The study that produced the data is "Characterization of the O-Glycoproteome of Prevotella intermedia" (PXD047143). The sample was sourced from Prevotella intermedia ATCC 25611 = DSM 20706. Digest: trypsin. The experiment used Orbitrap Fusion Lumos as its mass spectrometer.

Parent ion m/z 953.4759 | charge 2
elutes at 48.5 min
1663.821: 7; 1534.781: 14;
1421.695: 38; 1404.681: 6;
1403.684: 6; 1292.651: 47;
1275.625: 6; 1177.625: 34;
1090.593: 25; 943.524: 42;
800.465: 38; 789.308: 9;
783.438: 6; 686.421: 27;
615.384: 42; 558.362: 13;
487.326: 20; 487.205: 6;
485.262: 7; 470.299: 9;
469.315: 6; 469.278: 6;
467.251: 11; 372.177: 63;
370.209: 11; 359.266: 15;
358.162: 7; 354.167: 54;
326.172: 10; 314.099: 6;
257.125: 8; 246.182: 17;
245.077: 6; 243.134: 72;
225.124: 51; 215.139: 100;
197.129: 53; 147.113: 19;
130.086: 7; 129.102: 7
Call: EIELEDSFE(me)NAGAQLVK (high)
Formula: C83H132N20O31; Theoretical neutral mass: 1904.9367 Da; Precursor error: +0.3 ppm; Share of listed intensity explained: 91%; Backbone bonds with an ion: 15 of 16; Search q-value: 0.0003
Peak identities: 129.10 y(1)-H2O | 130.09 y(1)-NH3 | 147.11 y(1) | 215.14 a(2) | 225.12 b(2)-H2O | 243.13 b(2) | 245.08 int(ED) | 246.18 y(2) | 257.13 int(GAQ) | 354.17 b(3)-H2O | 358.16 int(LED) | 359.27 y(3) | 370.21 int(GAQL) | 372.18 b(3) | 467.25 b(4)-H2O | 469.32 y(4)-H2O | 470.30 y(4)-NH3 | 485.26 b(4) | 487.21 int(ELED) | 487.33 y(4) | 558.36 y(5) | 615.38 y(6) | 686.42 y(7) | 783.44 y(8)-NH3 | 800.47 y(8) | 943.52 y(9) | 1090.59 y(10) | 1177.63 y(11) | 1275.63 y(12)-NH3 | 1292.65 y(12) | 1403.68 y(13)-H2O | 1404.68 y(13)-H2O isotope | 1421.70 y(13) | 1534.78 y(14) | 1663.82 y(15)